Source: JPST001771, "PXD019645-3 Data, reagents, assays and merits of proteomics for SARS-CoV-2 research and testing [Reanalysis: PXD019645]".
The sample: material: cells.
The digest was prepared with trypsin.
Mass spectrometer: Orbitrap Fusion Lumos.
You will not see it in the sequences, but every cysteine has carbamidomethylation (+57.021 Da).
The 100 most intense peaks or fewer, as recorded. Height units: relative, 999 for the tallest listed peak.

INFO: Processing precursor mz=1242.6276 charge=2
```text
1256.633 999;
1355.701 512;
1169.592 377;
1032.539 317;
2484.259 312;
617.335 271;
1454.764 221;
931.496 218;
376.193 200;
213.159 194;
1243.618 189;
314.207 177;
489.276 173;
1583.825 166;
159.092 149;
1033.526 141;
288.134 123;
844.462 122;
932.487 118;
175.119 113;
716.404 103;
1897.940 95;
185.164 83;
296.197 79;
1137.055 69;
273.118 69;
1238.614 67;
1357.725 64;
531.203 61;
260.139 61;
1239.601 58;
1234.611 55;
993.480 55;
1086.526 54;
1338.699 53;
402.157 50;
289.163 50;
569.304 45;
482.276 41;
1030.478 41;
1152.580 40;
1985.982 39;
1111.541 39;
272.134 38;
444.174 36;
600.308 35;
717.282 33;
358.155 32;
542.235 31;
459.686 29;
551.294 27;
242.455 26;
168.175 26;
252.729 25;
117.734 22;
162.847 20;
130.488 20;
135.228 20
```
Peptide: VLTWSGQEEVVSHTSQVQLSNR
Match confidence: 99%
PTMs: none
Formula: C106H170N32O37
Theoretical neutral mass: 2483.2405 Da
Precursor error: +0.1 ppm
Cleavages seen: 17 of 21
Observed mass: 2483.241 Da
Order not fixed by the main ion series: V1-L2, W4-S5, G6-E8
Ion assignments:
m/z 159.092: W immonium
m/z 175.119: y(1)
m/z 185.164: a(2)
m/z 213.159: b(2)
m/z 260.139: int. TW-CO
m/z 272.134: y(2)-NH3
m/z 273.118: int. SGQ
m/z 288.134: int. TW
m/z 289.163: y(2)
m/z 296.197: b(3)-H2O
m/z 314.207: b(3)
m/z 376.193: y(3)
m/z 444.174: int. GQEE
m/z 482.276: b(4)-H2O
m/z 489.276: y(4)
m/z 569.304: b(5)-H2O
m/z 600.308: y(5)-NH3
m/z 617.335: y(5)
m/z 716.404: y(6)
m/z 844.462: y(7)
m/z 931.496: y(8)
m/z 1030.478: b(9)
m/z 1032.539: y(9)
m/z 1111.541: b(10)-H2O
m/z 1152.580: y(10)-NH3
m/z 1169.592: y(10)
m/z 1238.614: y(11)-H2O
m/z 1239.601: y(11)-NH3
m/z 1256.633: y(11)
m/z 1355.701: y(12)
m/z 1454.764: y(13)
m/z 1583.825: y(14)
m/z 1897.940: y(17)
m/z 2484.259: precursor